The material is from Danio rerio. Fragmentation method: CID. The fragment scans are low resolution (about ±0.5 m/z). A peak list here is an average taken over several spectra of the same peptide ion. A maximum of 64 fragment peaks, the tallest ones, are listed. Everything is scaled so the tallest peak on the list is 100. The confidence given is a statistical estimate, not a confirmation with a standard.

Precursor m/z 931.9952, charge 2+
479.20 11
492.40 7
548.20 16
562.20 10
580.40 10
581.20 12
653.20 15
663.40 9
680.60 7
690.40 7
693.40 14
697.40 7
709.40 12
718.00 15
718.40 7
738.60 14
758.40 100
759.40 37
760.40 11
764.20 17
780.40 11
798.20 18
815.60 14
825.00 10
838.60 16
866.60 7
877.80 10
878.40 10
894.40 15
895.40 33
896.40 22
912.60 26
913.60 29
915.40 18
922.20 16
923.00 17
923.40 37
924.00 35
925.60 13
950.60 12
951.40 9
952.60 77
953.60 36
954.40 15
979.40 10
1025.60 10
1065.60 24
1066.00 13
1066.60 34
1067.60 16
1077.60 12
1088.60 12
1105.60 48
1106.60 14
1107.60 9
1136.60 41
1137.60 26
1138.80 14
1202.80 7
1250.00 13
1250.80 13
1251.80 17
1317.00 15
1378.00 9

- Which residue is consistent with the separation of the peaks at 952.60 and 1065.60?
  The gap amounts to 113.00; the matching residue is leucine or isoleucine (L/I) at residue mass 113.08.

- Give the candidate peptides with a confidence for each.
  TNVNGGAIAIGHPLGASGTR 99%

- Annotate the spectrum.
  548.20 is y6, 680.60 is y15-H2O++, 718.00 is y16++, 758.40 is y8, 759.40 is y8 13C, 780.40 is b9-H2O, 878.40 is y9-NH3, 894.40 is b10-NH3, 895.40 is y9, 896.40 is y9 13C, 923.40 is p-H2O++, 952.60 is y10, 953.60 is y10 13C, 1065.60 is y11, 1077.60 is a12, 1088.60 is b12-NH3, 1105.60 is b12, 1106.60 is b12 13C, 1136.60 is y12, 1137.60 is y12 13C, 1202.80 is b13

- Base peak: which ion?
  m/z 758.40 is assigned as y8, that is, the last 8 residues (PLGASGTR), charge 1+.